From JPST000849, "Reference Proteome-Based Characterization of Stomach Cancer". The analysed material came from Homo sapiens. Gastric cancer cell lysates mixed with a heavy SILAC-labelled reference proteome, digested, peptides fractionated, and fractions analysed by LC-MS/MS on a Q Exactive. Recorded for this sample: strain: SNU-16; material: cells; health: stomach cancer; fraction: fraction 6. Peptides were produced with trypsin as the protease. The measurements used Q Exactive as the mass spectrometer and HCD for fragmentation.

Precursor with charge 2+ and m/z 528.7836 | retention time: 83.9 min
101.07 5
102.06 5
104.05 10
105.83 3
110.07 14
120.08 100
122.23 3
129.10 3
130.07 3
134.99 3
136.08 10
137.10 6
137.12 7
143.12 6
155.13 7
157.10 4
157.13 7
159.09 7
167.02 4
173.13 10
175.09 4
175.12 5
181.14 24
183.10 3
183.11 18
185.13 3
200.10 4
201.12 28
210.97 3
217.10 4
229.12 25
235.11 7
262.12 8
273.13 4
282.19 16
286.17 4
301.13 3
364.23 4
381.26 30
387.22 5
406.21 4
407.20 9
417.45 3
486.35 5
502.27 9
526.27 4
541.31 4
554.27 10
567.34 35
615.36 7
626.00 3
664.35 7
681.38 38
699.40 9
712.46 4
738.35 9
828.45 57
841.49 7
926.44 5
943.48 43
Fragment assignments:
181.14 y1 +R[+6.0201]
282.19 y2 +T
381.26 y3 +V
567.34 y4 +W
681.38 y5 +N
828.45 y6 +F
943.48 y7 +D
229.12 b2 +LD
364.23 y3-NH3
664.35 y5-NH3
406.21 y6-NH3++
201.12 a2
262.12 int FN
273.13 int NW-CO
301.13 int NW
120.08 immonium F
159.09 immonium W
Peptide candidates:
* LDFNWVTR[+6.0201] (confident, 99%)
PTMs: a heavy SILAC label on R8; Monoisotopic mass: 1055.5496 Da; Mass error: +2.9 ppm; Intensity explained: 63%; Backbone bonds with an ion: 7 of 7; Protein: Liprin-beta-1 (PPFIBP1, Q86W92); Residues: 719-726; Protein's organism: Homo sapiens; Measured neutral mass: 1055.553 Da; Order not fixed by the main ion series: none